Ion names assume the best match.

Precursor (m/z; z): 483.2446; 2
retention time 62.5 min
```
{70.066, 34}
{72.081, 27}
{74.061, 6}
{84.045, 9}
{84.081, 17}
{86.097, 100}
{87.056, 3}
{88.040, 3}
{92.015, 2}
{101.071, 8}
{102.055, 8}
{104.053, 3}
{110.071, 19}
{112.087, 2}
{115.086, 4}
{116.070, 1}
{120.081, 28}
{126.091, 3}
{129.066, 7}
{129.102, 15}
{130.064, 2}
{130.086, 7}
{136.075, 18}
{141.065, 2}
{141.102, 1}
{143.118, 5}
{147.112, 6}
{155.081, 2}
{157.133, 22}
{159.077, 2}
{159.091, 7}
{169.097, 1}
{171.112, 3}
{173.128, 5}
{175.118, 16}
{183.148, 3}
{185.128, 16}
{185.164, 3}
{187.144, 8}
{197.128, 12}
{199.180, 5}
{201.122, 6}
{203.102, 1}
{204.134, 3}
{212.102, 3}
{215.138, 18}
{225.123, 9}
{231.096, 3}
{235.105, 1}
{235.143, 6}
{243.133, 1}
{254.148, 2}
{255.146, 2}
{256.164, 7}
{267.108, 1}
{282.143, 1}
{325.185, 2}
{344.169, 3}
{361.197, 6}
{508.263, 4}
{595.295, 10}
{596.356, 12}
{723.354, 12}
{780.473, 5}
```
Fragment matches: {"y1": 175.118, "y2": 361.197, "y3": 508.263, "y4": 595.295, "y6": 723.354, "b2": 243.133, "y2-NH3": 344.169, "b2-H2O": 225.123, "b3-H2O": 282.143, "a1": 102.055, "a2": 215.138, "immonium E-H2O": 84.045, "immonium L/I": 86.097, "immonium R-NH3": 112.087, "immonium F": 120.081, "immonium W": 159.091}
Proposed peptide: ELGASFWR [99%]
Modified residues: none; Chemical formula: C45H64N12O12; Explained intensity: 42%; Cleavages seen: 5 of 7; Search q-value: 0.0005; Source protein: 2-oxoisovalerate dehydrogenase subunit alpha (PANT1444_LOCUS19062, A0A7S0I0S7); Protein positions: 28-35; Taxon: Phaeocystis antarctica

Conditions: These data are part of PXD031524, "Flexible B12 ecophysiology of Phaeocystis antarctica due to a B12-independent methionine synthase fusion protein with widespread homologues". Organism(s): Phaeocystis antarctica. The proteins underwent trypsin digestion. The experiment used Q Exactive as its mass spectrometer.